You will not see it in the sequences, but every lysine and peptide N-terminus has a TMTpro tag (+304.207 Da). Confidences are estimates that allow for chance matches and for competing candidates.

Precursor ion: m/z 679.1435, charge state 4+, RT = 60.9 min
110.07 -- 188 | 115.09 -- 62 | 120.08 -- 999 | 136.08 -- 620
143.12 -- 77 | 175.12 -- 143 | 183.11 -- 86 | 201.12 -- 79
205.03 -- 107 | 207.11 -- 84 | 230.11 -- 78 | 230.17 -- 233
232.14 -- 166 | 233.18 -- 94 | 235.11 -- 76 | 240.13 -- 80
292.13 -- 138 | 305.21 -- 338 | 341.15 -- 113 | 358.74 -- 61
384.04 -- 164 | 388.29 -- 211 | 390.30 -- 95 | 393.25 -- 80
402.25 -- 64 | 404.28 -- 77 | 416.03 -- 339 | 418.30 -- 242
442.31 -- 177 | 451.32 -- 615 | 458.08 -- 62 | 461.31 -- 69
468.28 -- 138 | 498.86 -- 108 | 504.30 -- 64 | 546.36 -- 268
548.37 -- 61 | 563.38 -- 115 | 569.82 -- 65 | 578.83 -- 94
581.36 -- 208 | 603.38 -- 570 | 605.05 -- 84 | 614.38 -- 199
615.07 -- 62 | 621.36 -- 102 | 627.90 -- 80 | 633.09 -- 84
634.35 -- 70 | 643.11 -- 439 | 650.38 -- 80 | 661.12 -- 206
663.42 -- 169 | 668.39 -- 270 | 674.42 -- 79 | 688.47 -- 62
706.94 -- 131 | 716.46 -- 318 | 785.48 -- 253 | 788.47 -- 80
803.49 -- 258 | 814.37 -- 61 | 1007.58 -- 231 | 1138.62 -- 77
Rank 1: LQGISFGMYSAEELKK
ID confidence: 99%
Other contenders: none in contention
Modifications: only the fixed ones
Calculated mass: 2712.5342 Da
Share of listed intensity explained: 56%
Backbone bonds with an ion: 14 of 15
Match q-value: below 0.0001
Taxon: Homo sapiens
Measured neutral mass: 2712.545 Da
What each peak is: 451.32 (y1 +K); 442.31 (y2 2+ +K); 498.86 (y3 2+ +L); 563.38 (y4 2+ +E); 627.90 (y5 2+ +E); 663.42 (y6 2+ +A); 706.94 (y7 2+ +S); 788.47 (y8 2+ +Y); 418.30 (b1 +L); 546.36 (b2 +Q); 603.38 (b3 +G); 716.46 (b4 +I); 803.49 (b5 +S); 1007.58 (b7 +FG); 1138.62 (b8 +M); 785.48 (b5-H2O); 390.30 (a1); 688.47 (a4); 183.11 (int IS-H2O); 201.12 (int IS); 207.11 (int SF-CO); 235.11 (int SF); 292.13 (int SFG); 120.08 (imm(F)); 136.08 (imm(Y)); 305.21 (whole tag)

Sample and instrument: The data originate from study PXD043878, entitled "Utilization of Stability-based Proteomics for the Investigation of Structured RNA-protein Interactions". Organism: Homo sapiens. Proteolysis was carried out with trypsin. Measured on Orbitrap Exploris 480 (HCD).